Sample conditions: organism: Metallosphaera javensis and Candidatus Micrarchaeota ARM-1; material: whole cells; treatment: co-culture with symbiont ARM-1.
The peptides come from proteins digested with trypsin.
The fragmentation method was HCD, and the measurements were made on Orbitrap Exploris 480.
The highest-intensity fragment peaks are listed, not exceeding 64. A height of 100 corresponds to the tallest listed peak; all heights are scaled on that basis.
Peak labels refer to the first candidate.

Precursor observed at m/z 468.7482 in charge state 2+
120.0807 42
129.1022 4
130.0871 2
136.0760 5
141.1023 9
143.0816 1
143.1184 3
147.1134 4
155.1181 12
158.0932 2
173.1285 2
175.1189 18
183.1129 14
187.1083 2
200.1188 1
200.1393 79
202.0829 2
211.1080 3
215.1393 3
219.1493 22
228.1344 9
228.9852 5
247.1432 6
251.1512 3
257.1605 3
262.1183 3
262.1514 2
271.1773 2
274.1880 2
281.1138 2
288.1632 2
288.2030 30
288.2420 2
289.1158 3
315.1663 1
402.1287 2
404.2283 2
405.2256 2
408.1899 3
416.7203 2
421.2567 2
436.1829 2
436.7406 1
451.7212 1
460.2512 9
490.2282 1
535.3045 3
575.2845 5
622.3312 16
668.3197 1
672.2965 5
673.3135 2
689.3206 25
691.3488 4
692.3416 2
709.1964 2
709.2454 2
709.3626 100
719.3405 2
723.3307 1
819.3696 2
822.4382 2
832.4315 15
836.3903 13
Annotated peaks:
y1 +R: 175.1189
y2 +V: 274.1880
y3 +F: 421.2567
y4 +N: 535.3045
y5 +S: 622.3312
y6 +S: 709.3626
b2 +NI: 228.1344
b3 +S: 315.1663
y1-NH3: 158.0932
y2-NH3: 257.1605
y3-NH3: 404.2283
y6-H2O: 691.3488
y6-NH3: 692.3416
b2-NH3: 211.1080
a2: 200.1393
int. SN: 202.0829
int. FV-CO: 219.1493
int. FV: 247.1432
int. NF: 262.1183
int. SSN: 289.1158
int. SSNF: 436.1829
imm F: 120.0807
Leading candidate: NISSNFVR (prob. 99%)
Mods: none | Chemical formula: C40H65N13O13 | Precursor error: -0.7 ppm | Explained intensity: 61% | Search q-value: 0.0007 | Residues the ladder does not order: N1-I2